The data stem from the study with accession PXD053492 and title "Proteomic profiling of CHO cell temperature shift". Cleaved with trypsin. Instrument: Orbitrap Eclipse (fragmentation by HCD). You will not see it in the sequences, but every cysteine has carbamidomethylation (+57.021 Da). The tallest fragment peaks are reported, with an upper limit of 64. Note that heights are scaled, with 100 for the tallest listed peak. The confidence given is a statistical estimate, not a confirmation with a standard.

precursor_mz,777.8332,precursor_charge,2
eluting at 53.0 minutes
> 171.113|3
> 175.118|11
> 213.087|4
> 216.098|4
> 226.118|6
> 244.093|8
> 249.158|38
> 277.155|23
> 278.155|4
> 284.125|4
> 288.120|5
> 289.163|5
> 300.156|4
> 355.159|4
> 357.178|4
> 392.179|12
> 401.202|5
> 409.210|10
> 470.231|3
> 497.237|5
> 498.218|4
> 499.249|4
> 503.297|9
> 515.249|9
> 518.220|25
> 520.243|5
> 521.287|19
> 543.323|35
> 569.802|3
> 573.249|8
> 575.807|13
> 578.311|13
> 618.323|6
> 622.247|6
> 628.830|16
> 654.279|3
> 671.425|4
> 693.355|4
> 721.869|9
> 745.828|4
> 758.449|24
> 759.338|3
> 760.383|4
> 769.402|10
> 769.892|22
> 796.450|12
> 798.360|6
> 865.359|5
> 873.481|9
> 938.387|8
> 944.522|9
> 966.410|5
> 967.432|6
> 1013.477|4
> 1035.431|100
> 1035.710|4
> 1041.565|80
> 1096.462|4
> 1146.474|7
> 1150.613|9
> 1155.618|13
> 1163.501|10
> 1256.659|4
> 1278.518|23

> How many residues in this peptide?
Its length is 12 residues.

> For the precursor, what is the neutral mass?
First m/z − 1.00728, then × 2: 1553.652 Da.

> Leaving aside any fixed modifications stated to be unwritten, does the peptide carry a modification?
No, nothing to report.

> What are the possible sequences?
YLDQPCCDTINR 99%

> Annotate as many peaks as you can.
1035.431,y8
249.158,a2
518.220,y8(2+)
1278.518,y10
277.155,b2
392.179,b3
175.118,y1
1163.501,y9
503.297,y4
573.249,y9-H2O(2+)
938.387,y7
1146.474,y9-NH3
618.323,y5
289.163,y2
520.243,b4
357.178,LDQ internal